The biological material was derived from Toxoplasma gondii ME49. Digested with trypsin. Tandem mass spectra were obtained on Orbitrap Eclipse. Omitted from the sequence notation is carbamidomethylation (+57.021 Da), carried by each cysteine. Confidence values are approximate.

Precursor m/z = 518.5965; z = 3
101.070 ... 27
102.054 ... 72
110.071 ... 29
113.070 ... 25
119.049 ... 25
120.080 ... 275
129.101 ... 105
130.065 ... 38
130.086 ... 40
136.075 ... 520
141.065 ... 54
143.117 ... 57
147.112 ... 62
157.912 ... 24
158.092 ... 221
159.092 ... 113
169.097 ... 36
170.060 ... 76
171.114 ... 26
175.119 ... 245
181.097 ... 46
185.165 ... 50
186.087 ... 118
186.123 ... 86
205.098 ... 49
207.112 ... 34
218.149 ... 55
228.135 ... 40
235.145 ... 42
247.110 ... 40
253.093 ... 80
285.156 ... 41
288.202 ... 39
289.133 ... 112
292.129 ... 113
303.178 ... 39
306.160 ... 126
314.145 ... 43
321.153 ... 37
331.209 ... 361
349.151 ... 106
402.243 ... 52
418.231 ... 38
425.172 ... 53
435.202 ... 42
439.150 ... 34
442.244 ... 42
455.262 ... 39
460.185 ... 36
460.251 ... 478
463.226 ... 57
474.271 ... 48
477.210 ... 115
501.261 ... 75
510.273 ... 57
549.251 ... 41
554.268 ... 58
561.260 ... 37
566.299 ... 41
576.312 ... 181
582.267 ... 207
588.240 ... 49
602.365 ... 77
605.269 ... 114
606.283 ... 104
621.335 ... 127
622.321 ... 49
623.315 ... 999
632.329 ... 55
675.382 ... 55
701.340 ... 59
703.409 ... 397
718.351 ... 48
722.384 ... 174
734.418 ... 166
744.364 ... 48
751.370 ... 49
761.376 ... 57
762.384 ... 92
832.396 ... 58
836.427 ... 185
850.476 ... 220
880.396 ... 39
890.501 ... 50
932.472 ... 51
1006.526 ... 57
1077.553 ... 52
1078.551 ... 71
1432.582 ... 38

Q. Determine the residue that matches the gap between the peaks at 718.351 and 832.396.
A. Gap 114.045: asparagine (N), residue mass 114.043.

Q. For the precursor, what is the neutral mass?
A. Mass (neutral) 1552.768 Da, computed as (m/z − 1.00728) × 3.

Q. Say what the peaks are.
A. y5 at 623.315 | immonium Y at 136.075 | y4 at 460.251 | y3 at 331.209 | y1 at 175.119 | a2 at 158.092 | y7 at 836.427 | y6 at 722.384 | b2 at 186.087 | b4 at 477.210 | b6 at 605.269 | internal YQ at 292.129 | b3 at 349.151 | y5-NH3 at 606.283 | immonium E at 102.054 | b8 at 832.396 | y9 at 1006.526 | internal GL-CO at 143.117 | b6-NH3 at 588.240 | b7 at 718.351 | y4-H2O at 442.244 | internal GLN at 285.156 | internal LN at 228.135 | a3 at 321.153 | b4-NH3 at 460.185 | immonium Q at 101.070 | internal GL at 171.114

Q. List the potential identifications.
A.
1. NAYQAGLNVYEGVR 0.99
Apparently also in the isolation window: DHPILVEEGFAEAK [z=3] - y1 at 147.112 | y2 at 218.149 | b2 at 253.093 | y4 at 418.231 | b5 at 576.312 | y6 at 622.321 | b6 at 675.382